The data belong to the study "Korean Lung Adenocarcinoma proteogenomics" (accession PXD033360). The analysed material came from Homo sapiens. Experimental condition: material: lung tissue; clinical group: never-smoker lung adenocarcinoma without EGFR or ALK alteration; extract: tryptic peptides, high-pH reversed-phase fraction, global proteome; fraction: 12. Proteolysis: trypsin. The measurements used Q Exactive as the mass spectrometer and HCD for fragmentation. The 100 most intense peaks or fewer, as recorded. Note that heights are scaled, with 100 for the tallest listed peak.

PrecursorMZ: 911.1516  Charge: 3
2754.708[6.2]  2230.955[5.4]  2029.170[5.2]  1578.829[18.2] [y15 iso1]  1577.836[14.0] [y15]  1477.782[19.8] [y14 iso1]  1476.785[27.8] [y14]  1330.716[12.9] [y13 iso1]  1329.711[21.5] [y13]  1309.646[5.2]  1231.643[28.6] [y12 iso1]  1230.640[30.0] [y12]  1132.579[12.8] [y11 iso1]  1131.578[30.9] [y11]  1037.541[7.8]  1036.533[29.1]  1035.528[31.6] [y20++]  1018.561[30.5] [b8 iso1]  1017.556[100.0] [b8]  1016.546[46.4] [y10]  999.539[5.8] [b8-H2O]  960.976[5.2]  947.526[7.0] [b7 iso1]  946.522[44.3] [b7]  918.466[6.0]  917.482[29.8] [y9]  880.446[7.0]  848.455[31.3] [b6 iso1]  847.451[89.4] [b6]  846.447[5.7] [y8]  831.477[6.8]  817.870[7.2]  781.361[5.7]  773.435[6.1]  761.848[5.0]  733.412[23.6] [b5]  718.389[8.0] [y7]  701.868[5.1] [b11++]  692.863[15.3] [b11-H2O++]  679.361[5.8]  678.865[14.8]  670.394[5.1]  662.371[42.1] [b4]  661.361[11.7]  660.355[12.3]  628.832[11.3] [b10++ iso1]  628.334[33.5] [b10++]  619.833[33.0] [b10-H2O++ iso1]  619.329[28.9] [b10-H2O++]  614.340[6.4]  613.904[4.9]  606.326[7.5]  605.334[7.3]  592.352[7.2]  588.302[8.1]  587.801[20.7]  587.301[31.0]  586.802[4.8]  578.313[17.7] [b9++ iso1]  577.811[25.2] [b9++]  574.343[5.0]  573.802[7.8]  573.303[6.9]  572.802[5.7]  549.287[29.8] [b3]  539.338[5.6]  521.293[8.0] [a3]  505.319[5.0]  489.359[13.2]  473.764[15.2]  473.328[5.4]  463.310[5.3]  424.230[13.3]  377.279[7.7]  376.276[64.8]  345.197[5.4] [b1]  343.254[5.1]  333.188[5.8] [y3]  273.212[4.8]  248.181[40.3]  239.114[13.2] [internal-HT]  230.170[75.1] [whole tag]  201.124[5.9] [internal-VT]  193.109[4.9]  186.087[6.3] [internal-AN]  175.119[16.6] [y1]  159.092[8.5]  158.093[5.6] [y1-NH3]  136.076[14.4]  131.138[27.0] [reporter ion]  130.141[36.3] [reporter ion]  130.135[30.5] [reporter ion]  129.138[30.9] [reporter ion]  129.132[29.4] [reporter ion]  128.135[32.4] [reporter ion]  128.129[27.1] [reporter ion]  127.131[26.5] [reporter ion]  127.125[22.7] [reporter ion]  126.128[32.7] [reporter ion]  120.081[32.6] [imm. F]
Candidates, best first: {"[TMT6plex]-DGFIANVAHTFVVDVAQGTQVTGR": "99%"}
Calculated mass: 2730.4292 Da
Precursor error: +1.4 ppm
Intensity explained: 74%
Bond coverage: 18 of 23
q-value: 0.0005
From protein: Proliferation-associated protein 2G4 (PA2G4, Q9UQ80)
Cleavage: one end was not made by the enzyme